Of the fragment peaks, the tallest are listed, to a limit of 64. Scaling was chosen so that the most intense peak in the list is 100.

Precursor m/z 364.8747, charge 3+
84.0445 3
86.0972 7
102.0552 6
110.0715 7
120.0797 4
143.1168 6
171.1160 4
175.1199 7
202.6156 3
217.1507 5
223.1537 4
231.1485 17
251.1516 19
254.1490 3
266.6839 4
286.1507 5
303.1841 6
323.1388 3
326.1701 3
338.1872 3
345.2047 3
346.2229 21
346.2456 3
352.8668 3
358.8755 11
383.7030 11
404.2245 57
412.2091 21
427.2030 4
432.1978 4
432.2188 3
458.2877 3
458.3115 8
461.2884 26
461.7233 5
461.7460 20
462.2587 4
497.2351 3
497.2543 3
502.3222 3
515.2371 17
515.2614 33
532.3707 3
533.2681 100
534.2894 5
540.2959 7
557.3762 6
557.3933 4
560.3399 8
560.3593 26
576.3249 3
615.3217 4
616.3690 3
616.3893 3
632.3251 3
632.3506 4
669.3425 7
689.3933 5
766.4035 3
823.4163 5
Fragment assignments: 533.2681 = y4, 404.2245 = y3, 515.2614 = y4-H2O, 461.2884 = b4, 560.3593 = b5, 346.2229 = b3-H2O, 251.1516 = b2, 231.1485 = b4++, 358.8755 = precursor-H2O+++, 110.0715 = imm(H), 175.1199 = y1, 86.0972 = imm(L/I), 102.0552 = imm(E), 286.1507 = y2-NH3, 689.3933 = b6, 223.1537 = a2, 615.3217 = y5-NH3, 632.3251 = y5, 345.2047 = b6++, 84.0445 = imm(E-H2O), 202.6156 = y3++, 326.1701 = int. PVE
Possible identities: {"HLLPVETQR": "99%"}
Modifications: none
Calculated mass: 1091.6087 Da
Mass error: -5.9 ppm
Intensity explained: 64%
Cleavages seen: 5 of 8
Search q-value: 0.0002
Protein match: Cytoplasmic dynein 1 heavy chain 1 (DYNC1H1, Q14204)
Residues: 1559-1567
Protein's organism: Homo sapiens

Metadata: Sample source (organism): Homo sapiens. Sample details: material: induced pluripotent stem cells; strain: 32R1-P32. Proteolysis was carried out with trypsin. MS/MS acquired on TripleTOF 5600.